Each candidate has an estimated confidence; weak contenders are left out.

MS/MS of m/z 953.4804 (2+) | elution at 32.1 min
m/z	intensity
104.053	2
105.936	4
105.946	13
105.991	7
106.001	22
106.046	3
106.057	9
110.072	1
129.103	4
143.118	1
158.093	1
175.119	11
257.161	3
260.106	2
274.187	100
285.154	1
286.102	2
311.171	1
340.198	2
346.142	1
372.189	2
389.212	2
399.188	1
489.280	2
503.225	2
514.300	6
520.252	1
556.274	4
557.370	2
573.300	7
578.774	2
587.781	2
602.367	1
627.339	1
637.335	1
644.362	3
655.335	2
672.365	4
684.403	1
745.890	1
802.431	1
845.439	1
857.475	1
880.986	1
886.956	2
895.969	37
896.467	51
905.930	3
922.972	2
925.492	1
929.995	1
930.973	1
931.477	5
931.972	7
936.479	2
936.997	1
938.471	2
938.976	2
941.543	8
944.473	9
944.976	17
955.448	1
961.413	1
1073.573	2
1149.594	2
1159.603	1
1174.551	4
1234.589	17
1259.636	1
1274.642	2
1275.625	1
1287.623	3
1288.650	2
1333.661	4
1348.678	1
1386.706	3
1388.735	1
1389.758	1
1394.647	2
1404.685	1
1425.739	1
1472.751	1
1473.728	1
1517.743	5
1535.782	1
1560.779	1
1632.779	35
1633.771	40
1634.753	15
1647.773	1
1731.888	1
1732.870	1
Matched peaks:
* 175.119 = y1
* 274.187 = y2
* 389.212 = y3
* 520.252 = y4
* 1234.589 = y12
* 1333.661 = y13
* 845.439 = y16++
* 895.969 = y17++
* 573.300 = b5
* 672.365 = b6
* 1174.551 = b12
* 587.781 = b12++
* 1287.623 = b13
* 1386.706 = b14
* 1517.743 = b15
* 1632.779 = b16
* 158.093 = y1-NH3
* 257.161 = y2-NH3
* 372.189 = y3-NH3
* 503.225 = y4-NH3
* 1472.751 = y14-NH3
* 886.956 = y17-H2O++
* 286.102 = b3-H2O
* 399.188 = b4-H2O
* 556.274 = b5-NH3
* 655.335 = b6-NH3
* 578.774 = b12-H2O++
* 1259.636 = a13
* 944.473 = precursor-H2O++
* 944.976 = precursor-NH3++
* 346.142 = int VMD
* 104.053 = immonium M
* 896.467 = y17++ isotope
* 1633.771 = b16 isotope
Best match: DTSLRVPSGCTGIVMDVR
Certainty: high
Modifications: none | Elemental formula: C78H136N24O27S2 | Monoisotopic mass: 1904.9448 Da | Precursor mass error: +0.7 ppm | Explained intensity: 69% | Bond coverage: 10 of 17 | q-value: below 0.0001 | From protein: DNA-directed RNA polymerase subunit beta (rpoB, B2UQY2) | Measured neutral mass: 1904.946 Da

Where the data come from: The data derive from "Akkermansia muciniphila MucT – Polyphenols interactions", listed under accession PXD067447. The sample material stems from Akkermansia muciniphila ATCC BAA-835. Sample conditions: strain: MucT (ATCC BAA-835); material: cells; medium: basal medium; treatment: vehicle control; time: 12 h. Proteins were subjected to digestion with trypsin. Instrument: Orbitrap Exploris 480, HCD.